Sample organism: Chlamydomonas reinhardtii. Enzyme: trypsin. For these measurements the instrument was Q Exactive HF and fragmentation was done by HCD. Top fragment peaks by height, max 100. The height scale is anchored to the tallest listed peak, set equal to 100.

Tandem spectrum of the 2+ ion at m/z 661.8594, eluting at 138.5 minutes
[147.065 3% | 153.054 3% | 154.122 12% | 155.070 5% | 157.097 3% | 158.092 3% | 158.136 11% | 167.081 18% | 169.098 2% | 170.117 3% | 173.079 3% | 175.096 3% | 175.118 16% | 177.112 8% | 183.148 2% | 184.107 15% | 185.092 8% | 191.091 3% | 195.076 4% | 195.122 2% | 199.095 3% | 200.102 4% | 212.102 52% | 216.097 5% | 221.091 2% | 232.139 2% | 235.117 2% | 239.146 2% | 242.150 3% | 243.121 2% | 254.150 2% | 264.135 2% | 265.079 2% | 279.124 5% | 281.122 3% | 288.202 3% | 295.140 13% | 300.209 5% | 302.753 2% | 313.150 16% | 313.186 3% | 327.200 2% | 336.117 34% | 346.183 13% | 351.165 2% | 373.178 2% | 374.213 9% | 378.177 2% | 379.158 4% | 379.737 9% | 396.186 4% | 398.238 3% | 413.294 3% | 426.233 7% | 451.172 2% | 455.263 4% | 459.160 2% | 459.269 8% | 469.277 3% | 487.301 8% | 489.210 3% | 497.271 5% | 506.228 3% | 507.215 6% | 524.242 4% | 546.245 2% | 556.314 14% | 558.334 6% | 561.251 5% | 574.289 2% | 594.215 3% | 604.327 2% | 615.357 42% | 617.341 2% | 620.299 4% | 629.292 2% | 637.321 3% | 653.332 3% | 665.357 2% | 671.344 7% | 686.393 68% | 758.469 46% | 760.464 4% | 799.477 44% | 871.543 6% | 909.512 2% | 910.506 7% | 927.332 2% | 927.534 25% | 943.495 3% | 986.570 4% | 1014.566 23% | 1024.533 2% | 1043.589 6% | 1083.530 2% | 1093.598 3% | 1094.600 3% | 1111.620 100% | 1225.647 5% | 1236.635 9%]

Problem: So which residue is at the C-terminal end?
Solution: Residue: arginine (R).

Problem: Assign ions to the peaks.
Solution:
175.118 y1 +R
374.213 y4 +GAA
487.301 y5 +L
558.334 y6 +A
615.357 y7 +G
686.393 y8 +A
799.477 y9 +L
927.534 y10 +Q
1014.566 y11 +S
1111.620 y12 +P
556.314 y12++
212.102 b2 +PN
396.186 b4 +PS
524.242 b5 +Q
637.321 b6 +L
158.092 y1-NH3
910.506 y10-NH3
1093.598 y12-H2O
1094.600 y12-NH3
604.327 y13-H2O++
195.076 b2-NH3
378.177 b4-H2O
379.158 b4-NH3
506.228 b5-H2O
507.215 b5-NH3
620.299 b6-NH3
184.107 a2
157.097 int. PS-CO
167.081 int. PS-H2O
185.092 int. PS
200.102 int. AGA
216.097 int. SQ
242.150 int. QL
295.140 int. PSQ-H2O
313.150 int. PSQ
313.186 int. QLA
426.233 int. PSQL
497.271 int. PSQLA

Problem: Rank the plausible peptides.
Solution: PNPSQLAGALGAAR
Certainty: confident

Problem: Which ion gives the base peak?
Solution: Identity of m/z 1111.620: y12 - the last 12 residues (PSQLAGALGAAR), charge 1+.

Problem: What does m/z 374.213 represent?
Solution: Peak m/z 374.213 -> y4: the last 4 residues (GAAR), charge 1+.